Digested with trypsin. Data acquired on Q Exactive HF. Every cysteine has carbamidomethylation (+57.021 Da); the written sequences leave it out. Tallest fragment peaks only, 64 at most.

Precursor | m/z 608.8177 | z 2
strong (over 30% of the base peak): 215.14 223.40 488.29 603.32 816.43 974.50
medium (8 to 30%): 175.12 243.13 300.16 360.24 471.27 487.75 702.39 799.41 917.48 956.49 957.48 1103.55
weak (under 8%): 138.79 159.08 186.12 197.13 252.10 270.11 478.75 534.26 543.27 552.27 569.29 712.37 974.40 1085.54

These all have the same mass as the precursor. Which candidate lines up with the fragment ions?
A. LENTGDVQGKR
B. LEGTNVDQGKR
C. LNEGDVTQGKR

LEGTNVDQGKR, choice B.

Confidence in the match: near certain
Marked peaks:
159.08	internal GT
175.12	y1
186.12	internal GK
215.14	a2
243.13	b2
300.16	b3
360.24	y3
471.27	y4-NH3
478.75	y9-H2O^2+
487.75	y9^2+
488.29	y4
543.27	y10-H2O^2+
552.27	y10^2+
603.32	y5
702.39	y6
799.41	y7-NH3
816.43	y7
917.48	y8
956.49	y9-H2O
957.48	y9-NH3
974.50	y9
1085.54	y10-H2O
1103.55	y10